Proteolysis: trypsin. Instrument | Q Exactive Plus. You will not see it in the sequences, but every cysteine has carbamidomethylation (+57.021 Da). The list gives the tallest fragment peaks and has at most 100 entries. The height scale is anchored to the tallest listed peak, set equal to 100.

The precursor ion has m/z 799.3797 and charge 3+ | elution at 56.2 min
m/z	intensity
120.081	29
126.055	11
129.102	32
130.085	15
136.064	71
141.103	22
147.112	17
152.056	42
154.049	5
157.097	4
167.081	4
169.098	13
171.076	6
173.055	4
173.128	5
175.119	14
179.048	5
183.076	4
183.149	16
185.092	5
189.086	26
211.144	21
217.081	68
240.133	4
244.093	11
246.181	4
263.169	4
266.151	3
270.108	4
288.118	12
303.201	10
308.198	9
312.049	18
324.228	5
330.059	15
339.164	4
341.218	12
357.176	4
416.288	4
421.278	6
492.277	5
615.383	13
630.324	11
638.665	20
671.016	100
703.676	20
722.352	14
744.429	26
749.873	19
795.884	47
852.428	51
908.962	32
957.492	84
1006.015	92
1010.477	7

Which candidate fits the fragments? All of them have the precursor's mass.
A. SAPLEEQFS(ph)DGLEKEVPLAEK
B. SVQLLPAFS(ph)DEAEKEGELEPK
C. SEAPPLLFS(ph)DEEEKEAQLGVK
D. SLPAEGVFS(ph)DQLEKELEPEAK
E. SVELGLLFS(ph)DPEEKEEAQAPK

C fits best. The number of matched b and y ions is 1 for A, 1 for B, 10 for C, 1 for D and 1 for E.

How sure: 99%
Interpreted peaks: 120.081 = imm F; 129.102 = y1-H2O; 130.085 = y1-NH3; 141.103 = int. AP-CO; 147.112 = y1; 157.097 = int. GV; 169.098 = int. AP; 183.149 = int. PL-CO; 189.086 = a2; 211.144 = int. PL; 217.081 = b2; 246.181 = y2; 266.151 = int. APP; 270.108 = b3-H2O; 288.118 = b3; 303.201 = y3; 308.198 = y6^2; 324.228 = int. PLL; 416.288 = y4; 421.278 = int. PPLL; 492.277 = y9-H2O^2; 615.383 = y6; 630.324 = y11^2; 703.676 = y18^3; 722.352 = y13-H3PO4^2; 744.429 = y7; 795.884 = y14-H3PO4^2; 852.428 = y15-H3PO4^2; 908.962 = y16-H3PO4^2; 957.492 = y17-H3PO4^2; 1006.015 = y18-H3PO4^2